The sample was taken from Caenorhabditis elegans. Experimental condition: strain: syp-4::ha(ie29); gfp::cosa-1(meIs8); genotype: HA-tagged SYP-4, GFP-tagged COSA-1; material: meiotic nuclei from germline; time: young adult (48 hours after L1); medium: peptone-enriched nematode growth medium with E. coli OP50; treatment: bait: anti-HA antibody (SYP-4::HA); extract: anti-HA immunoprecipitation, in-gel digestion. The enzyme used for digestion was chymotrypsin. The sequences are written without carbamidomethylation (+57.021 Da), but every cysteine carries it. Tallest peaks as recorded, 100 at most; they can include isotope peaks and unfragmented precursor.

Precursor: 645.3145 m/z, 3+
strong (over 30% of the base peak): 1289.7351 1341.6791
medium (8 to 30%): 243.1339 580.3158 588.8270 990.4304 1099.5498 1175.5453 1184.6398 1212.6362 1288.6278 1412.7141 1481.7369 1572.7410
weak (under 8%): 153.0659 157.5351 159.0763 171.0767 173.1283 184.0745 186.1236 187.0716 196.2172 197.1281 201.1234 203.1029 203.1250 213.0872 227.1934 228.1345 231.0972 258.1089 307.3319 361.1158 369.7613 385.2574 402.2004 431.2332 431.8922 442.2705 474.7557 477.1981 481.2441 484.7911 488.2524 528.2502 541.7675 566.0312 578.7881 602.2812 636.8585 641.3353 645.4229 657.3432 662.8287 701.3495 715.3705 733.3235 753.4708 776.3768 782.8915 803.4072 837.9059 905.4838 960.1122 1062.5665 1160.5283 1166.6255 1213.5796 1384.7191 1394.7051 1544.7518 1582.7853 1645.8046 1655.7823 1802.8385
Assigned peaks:
186.1236 → b2
402.2004 → b4
602.2812 → b6
701.3495 → b7
1099.5498 → b10
1212.6362 → b11
1341.6791 → b12
1412.7141 → b13
1572.7410 → b14
1802.8385 → b16
243.1339 → y2-H2O
541.7675 → b10-NH3++
662.8287 → b12-NH3++
1394.7051 → b13-H2O
1655.7823 → b15-H2O
1184.6398 → a11
1384.7191 → a13
1544.7518 → a14
361.1158 → internal-EAC
What it could be:
#1 KGTDEAVQRNIEACTEL, confident, 99%
Theoretical neutral mass: 1932.9211 Da
Mass error: +0.3 ppm
Bonds covered: 10 of 16
Protein: T-complex protein 1 subunit theta (cct-8, Q9N358)
Location: 22-38
Protein's organism: Caenorhabditis elegans
Order not fixed by the main ion series: K1-G2, T3-D4, E5-A6, Q8-N10, T15-E16